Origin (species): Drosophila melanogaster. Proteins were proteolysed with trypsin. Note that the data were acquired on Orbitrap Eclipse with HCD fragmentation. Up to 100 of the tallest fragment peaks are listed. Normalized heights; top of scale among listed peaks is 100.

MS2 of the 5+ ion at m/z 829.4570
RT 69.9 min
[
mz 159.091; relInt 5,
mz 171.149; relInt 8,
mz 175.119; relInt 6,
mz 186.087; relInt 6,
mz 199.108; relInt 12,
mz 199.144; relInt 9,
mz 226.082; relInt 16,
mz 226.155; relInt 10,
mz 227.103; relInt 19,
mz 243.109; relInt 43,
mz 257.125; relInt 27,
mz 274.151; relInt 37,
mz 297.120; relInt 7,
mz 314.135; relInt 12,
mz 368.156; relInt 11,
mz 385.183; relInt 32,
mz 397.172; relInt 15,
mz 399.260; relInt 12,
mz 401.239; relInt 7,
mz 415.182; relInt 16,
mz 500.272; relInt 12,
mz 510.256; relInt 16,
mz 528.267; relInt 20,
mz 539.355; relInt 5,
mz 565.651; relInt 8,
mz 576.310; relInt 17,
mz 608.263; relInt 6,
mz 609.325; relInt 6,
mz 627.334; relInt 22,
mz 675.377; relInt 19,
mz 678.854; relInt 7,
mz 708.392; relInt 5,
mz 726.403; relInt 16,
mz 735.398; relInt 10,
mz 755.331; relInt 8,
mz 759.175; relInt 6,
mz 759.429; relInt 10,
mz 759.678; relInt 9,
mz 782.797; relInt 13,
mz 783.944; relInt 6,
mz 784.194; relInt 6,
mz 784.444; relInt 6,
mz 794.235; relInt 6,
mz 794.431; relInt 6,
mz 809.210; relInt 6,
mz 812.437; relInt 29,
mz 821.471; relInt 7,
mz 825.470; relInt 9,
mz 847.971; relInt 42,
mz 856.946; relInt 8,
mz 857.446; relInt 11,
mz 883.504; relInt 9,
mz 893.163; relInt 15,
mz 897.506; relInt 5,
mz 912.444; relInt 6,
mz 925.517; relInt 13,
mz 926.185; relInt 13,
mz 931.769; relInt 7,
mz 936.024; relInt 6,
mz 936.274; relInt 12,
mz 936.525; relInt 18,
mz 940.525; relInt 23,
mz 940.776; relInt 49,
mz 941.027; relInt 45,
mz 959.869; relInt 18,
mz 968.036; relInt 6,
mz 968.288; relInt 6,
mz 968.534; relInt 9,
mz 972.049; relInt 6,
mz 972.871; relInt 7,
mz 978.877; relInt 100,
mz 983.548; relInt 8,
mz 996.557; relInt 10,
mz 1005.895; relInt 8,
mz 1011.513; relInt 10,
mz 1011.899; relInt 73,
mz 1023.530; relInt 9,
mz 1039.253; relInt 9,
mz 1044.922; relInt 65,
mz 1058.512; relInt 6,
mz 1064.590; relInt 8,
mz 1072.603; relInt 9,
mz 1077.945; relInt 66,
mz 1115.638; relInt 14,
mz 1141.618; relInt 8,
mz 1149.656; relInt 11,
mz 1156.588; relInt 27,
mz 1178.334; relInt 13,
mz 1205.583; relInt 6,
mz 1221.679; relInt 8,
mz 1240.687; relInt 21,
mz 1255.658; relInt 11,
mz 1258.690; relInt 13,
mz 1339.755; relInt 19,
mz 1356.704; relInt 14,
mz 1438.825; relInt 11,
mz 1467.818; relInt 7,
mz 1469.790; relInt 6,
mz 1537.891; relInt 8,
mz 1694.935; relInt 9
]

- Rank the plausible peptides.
  AANQPESTIVVVGTVTDDARLLVVPKLTVC[Carbamidomethyl]ALHVTQTAR
Certainty: 0.99

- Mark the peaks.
  171.149 internal-VV-CO | 175.119 y1 | 186.087 internal-AN | 199.108 internal-PE-CO | 199.144 internal-VV | 226.155 internal-PK | 227.103 internal-PE | 243.109 internal-NQ | 257.125 b3 | 314.135 internal-PES | 368.156 b4-NH3 | 385.183 b4 | 401.239 internal-STIV | 415.182 internal-PEST | 528.267 internal-PESTI | 539.355 internal-PKLTV | 565.651 y15^3+ | 576.310 y5 | 627.334 internal-PESTIV | 675.377 y6 | 678.854 y12^2+ | 735.398 y13^2+ | 782.797 y21^3+ | 794.431 y7-H2O | 812.437 y7 | 847.971 y15^2+ | 893.163 y24^3+ | 897.506 y16^2+ | 912.444 b9 | 925.517 y8 | 926.185 y25^3+ | 959.869 y26^3+ | 978.877 y27^3+ | 996.557 y9 | 1011.513 b10 | 1011.899 y28^3+ | 1044.922 y29^3+ | 1077.945 y30^3+ | 1115.638 y31^3+ | 1156.588 y10 | 1178.334 y33^3+ | 1255.658 y11 | 1356.704 y12 | 1467.818 y27^2+ | 1469.790 y13 | 1694.935 y15

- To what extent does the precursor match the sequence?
  Theoretical m/z 829.4577; mass error -0.9 ppm.

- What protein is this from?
  Large ribosomal subunit protein eL18 (RpL18, Q9VS34), residues 72 to 110.